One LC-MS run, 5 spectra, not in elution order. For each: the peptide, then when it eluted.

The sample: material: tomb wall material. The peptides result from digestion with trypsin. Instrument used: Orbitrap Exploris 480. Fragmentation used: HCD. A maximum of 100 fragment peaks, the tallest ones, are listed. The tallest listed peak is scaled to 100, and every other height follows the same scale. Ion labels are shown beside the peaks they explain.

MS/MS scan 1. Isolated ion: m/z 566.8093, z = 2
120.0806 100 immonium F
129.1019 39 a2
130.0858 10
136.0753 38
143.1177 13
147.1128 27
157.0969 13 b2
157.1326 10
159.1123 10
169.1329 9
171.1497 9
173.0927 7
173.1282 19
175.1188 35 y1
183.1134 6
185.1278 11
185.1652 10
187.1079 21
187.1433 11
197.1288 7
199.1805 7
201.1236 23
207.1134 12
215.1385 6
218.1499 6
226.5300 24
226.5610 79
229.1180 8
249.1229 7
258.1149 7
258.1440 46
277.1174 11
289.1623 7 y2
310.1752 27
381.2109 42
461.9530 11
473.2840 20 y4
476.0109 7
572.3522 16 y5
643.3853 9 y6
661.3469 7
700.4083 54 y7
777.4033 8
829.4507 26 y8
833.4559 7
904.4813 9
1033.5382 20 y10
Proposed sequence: VGFEGAVAINR (secure)
RT (min): 48.3

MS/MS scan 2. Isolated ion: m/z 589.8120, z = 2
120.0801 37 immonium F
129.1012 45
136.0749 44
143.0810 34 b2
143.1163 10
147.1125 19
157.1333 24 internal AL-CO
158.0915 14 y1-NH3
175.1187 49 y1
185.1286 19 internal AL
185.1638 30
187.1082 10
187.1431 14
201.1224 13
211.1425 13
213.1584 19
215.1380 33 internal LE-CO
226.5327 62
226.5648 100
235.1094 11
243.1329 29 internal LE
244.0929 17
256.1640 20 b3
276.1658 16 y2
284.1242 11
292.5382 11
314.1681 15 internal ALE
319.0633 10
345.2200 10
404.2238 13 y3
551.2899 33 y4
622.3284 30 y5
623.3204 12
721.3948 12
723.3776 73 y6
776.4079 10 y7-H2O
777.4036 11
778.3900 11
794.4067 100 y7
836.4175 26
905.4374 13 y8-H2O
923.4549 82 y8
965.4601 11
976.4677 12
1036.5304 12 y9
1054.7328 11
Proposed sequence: AALEATAFQTR (secure)
RT (min): 40.3

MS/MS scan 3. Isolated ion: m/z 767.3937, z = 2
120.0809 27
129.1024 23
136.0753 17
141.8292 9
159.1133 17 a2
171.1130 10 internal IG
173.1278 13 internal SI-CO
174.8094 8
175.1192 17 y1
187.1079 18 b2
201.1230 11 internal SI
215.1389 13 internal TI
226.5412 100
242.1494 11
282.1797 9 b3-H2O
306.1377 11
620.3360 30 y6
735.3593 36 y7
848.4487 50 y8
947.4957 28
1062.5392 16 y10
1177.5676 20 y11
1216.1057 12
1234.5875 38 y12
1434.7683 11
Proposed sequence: VSIGDDVIDGTISSR (secure)
RT (min): 64.0

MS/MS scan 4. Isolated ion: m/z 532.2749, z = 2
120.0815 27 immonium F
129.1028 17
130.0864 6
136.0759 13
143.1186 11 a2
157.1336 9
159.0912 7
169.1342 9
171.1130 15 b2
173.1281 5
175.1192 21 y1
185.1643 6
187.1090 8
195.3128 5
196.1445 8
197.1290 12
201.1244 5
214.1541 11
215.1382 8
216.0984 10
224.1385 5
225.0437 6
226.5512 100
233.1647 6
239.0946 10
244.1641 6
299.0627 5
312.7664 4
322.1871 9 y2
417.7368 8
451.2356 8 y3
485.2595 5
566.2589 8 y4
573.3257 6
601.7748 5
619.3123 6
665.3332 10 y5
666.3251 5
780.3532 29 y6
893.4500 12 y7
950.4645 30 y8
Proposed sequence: LGLDVDEFR (secure)
RT (min): 67.1

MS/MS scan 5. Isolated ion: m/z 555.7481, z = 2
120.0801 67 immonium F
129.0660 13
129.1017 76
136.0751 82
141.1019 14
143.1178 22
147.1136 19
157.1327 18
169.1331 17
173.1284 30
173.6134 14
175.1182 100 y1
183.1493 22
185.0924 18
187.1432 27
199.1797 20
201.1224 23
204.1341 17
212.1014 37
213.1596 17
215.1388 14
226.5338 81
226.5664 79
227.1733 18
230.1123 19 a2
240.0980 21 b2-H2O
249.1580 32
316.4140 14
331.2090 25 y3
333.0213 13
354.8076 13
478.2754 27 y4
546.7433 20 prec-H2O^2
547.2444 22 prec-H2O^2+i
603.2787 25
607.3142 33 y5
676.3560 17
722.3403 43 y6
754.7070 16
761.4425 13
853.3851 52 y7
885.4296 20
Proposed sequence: QEMDEFGVR (secure)
RT (min): 40.3